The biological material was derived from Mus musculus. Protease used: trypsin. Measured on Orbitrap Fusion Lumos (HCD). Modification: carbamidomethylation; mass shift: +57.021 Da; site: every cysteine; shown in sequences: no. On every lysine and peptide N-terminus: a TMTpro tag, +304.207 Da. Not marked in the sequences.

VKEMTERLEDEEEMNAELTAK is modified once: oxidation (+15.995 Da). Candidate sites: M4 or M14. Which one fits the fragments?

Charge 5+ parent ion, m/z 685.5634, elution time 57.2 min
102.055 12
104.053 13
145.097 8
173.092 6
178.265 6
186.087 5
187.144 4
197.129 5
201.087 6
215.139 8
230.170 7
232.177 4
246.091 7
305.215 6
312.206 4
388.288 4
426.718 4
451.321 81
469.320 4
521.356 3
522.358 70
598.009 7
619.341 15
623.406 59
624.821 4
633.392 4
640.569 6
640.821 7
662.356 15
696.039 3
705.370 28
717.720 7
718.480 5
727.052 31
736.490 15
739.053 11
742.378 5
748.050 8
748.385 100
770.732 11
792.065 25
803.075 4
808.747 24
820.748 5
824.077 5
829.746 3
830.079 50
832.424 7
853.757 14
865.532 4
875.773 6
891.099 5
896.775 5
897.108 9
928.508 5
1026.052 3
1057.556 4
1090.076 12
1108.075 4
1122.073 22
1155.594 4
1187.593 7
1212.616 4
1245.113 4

It sits on M4: VKEM[Oxidation]TERLEDEEEMNAELTAK. Ion(s) b12+++ at 705.370, b13+++ at 748.385 and b13++ at 1122.073: match for M4, no match for M14.

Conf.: 99%
Fragment assignments: y1+ (451.321), y2+ (522.358), y3+ (623.406), y3++ (312.206), y4+ (736.490), y5+ (865.532), b10++ (928.508), b10+++ (619.341), b11+++ (662.356), b12++ (1057.556), b12+++ (705.370), b13++ (1122.073), b13+++ (748.385), b14++ (1187.593), b14+++ (792.065), b15+++ (830.079), b16+++ (853.757), b17+++ (896.775), y4-H2O+ (718.480), int TA-CO (145.097), int TA (173.092), int NA (186.087), int LT-CO (187.144), int LT-H2O (197.129), int AE (201.087), int LT (215.139), int MN (246.091), Imm-E (102.055), Imm-M (104.053), intact tag (305.215), b17+++ isotope (897.108)